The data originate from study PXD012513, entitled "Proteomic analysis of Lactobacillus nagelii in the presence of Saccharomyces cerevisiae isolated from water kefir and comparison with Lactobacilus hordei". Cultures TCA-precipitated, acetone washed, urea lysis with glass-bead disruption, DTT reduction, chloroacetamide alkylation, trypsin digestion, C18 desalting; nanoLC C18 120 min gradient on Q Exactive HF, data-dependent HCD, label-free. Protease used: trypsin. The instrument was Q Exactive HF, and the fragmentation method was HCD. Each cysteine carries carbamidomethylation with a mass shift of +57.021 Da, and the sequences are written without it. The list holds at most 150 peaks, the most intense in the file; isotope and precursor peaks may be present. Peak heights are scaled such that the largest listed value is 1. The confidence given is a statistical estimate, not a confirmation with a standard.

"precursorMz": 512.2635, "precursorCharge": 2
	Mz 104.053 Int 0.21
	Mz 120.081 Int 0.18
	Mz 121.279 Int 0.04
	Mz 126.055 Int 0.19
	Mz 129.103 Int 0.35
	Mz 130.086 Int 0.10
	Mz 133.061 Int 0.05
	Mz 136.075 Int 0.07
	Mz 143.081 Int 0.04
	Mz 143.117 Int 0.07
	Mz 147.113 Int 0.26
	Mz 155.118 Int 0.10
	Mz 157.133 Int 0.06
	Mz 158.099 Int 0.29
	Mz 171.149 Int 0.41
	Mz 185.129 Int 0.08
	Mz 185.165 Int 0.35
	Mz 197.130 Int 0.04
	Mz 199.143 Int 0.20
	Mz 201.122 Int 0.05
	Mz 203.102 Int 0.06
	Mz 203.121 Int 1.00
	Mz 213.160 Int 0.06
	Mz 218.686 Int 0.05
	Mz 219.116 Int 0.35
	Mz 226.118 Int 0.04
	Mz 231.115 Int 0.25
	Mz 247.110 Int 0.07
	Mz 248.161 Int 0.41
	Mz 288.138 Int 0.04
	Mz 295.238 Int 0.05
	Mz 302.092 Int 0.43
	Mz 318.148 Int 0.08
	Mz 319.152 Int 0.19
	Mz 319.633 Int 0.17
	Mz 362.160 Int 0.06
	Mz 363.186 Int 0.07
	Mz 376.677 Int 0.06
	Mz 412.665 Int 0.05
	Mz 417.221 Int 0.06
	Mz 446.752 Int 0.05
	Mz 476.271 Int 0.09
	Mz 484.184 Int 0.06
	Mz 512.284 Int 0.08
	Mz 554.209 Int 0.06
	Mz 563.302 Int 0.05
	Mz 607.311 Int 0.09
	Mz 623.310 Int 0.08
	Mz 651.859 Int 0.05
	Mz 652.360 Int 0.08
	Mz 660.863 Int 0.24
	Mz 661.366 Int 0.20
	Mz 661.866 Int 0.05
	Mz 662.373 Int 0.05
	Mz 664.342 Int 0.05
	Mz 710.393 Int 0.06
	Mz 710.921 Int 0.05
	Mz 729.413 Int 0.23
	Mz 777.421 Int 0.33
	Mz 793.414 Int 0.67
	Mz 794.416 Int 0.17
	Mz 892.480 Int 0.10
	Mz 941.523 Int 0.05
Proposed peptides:
#1 MVGIM(+15.99)LDTK [99%]
Theoretical neutral mass: 1022.5140 Da; Cleavages seen: 8 of 8; Source protein: Pyruvate kinase (BSQ49_06445, A0A3Q8CXL4); Residues: 60-68; Order not shown by the fragments: none
Fragment matches:
104.05,imm. M
129.10,y1-H2O
130.09,y1-NH3
147.11,y1
203.12,a2
231.12,b2
248.16,y2
288.14,b3
318.15,internal-GIM(+15.99)
363.19,y3
417.22,internal-VGIM(+15.99)
476.27,y4
623.31,y5
729.41,y7-CH4SO
793.41,y7
794.42,y7 iso1
892.48,y8